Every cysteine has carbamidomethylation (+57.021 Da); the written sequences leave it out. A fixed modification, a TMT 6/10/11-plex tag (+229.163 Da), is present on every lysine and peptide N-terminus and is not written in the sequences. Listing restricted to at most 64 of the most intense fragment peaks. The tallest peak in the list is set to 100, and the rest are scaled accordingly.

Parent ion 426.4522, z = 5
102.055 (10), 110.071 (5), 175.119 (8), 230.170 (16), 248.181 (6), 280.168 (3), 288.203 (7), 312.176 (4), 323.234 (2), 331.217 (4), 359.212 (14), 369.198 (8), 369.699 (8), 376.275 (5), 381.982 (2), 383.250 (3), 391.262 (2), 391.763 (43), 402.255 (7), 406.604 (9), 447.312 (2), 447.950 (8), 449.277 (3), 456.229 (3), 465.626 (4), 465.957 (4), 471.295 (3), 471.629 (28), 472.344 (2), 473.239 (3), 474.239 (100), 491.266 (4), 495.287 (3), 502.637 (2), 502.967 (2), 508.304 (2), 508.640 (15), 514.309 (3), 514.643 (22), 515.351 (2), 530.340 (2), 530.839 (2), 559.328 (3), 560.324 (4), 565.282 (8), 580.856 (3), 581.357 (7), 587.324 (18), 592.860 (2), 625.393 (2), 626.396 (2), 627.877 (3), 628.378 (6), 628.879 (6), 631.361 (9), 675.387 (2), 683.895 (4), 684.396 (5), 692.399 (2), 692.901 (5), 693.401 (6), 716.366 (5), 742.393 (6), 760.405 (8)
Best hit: EDIEASKDHLKR, probability 0.99
PTMs: only the fixed ones | Elemental formula: C84[13C]12H161N22[15N]3O28 | Calculated mass: 2127.2257 Da | Backbone bonds with an ion: 9 of 11 | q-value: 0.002 | Neutral mass: 2127.225 Da
Annotated peaks:
102.055 10 imm E
110.071 5 imm H
175.119 8 y1
230.170 16 cleaved tag
248.181 6 none
280.168 3 none
288.203 7 none
312.176 4 none
323.234 2 y3^2+
331.217 4 a1
359.212 14 b1
369.198 8 none
369.699 8 none
376.275 5 none
381.982 2 none
383.250 3 y4-NH3^2+
391.262 2 none
391.763 43 y4^2+
402.255 7 none
406.604 9 none
447.312 2 none
447.950 8 y7^3+
449.277 3 y5^2+
456.229 3 b2-H2O
465.626 4 none
465.957 4 none
471.295 3 none
471.629 28 y8^3+
472.344 2 none
473.239 3 none
474.239 100 b2
491.266 4 none
495.287 3 none
502.637 2 none
502.967 2 none
508.304 2 none
508.640 15 none
514.309 3 none
514.643 22 y9^3+
515.351 2 y2-NH3
530.340 2 none
530.839 2 none
559.328 3 a3
560.324 4 SKD internal
565.282 8 none
580.856 3 none
581.357 7 none
587.324 18 b3
592.860 2 none
625.393 2 none
626.396 2 none
627.877 3 none
628.378 6 none
628.879 6 none
631.361 9 ASKD internal
675.387 2 none
683.895 4 none
684.396 5 none
692.399 2 none
692.901 5 none
693.401 6 none
716.366 5 b4
742.393 6 b9^2+
760.405 8 none

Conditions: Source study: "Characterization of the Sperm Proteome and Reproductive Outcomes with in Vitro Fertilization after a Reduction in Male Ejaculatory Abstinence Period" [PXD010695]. The sample was sourced from Homo sapiens. Sample conditions: material: sperm from semen; clinical group: normal. Proteolytic enzyme: trypsin. Setup: Orbitrap Fusion, HCD.